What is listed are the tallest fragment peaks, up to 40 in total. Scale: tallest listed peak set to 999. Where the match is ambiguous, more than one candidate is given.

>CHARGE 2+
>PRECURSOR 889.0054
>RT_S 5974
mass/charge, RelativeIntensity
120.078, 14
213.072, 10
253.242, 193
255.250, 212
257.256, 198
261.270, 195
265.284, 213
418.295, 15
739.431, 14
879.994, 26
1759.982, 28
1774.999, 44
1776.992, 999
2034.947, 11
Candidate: (tmtpro)-ISSFNSAVESK(tmtpro) (confidence 60%)
Neutral mass: 1775.996 Da
Ions assigned:
b_1 418.295
b_4 739.431
precursor-H2O 2+ 879.994
precursor 1776.992
imm. F 120.078

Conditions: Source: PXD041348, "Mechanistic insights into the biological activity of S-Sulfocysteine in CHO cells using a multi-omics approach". The material is from Cricetulus griseus. Sample conditions: run type: fraction series; strain: CHO-K1 GS; material: cells; extract: tryptic peptides, high pH reversed-phase fraction; fraction: fraction 3. Proteolysis: trypsin. For these measurements the instrument was timsTOF Pro.